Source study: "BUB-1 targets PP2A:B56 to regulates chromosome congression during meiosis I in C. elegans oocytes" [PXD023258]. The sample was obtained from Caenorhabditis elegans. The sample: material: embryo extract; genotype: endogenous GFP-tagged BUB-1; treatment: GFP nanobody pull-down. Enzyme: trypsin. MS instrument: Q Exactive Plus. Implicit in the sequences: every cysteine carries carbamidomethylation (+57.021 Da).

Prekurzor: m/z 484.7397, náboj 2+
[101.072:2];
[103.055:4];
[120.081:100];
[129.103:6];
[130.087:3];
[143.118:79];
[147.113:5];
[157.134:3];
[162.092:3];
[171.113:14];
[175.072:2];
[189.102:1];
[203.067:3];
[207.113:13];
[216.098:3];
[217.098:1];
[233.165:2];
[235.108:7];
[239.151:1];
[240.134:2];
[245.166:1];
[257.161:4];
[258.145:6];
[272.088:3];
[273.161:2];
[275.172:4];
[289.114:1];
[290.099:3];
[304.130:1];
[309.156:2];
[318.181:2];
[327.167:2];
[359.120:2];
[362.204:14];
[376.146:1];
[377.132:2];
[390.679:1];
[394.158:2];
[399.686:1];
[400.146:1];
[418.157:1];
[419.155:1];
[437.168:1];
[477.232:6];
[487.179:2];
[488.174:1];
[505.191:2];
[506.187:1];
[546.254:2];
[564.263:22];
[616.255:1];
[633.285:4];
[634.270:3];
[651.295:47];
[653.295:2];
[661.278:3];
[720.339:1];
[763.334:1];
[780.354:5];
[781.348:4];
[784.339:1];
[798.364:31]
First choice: GLFSSDSQK
Certainty: almost certain
Formula: C41H65N11O16
Theoretical neutral mass: 967.4611 Da
Error: +3.9 ppm
Bonds covered: 7 of 8
Protein: RanBP2-type domain-containing protein (npp-7, P91457)
Location: 1000-1008
Observed mass: 967.465 Da
Residues whose order the peaks leave open: G1-L2
Fragment annotation: 147.113: y1 | 275.172: y2 | 362.204: y3 | 477.232: y4 | 564.263: y5 | 651.295: y6 | 798.364: y7 | 399.686: y7++ | 171.113: b2 | 318.181: b3 | 129.103: y1-H2O | 130.087: y1-NH3 | 257.161: y2-H2O | 258.145: y2-NH3 | 546.254: y5-H2O | 633.285: y6-H2O | 634.270: y6-NH3 | 780.354: y7-H2O | 390.679: y7-H2O++ | 143.118: a2 | 175.072: internal SS | 203.067: internal SD | 207.113: internal FS-CO | 216.098: internal SQ | 217.098: internal FS-H2O | 235.108: internal FS | 272.088: internal SSD-H2O | 290.099: internal SSD | 377.132: internal SSDS | 418.157: internal SDSQ | 437.168: internal FSSD | 101.072: immonium Q | 120.081: immonium F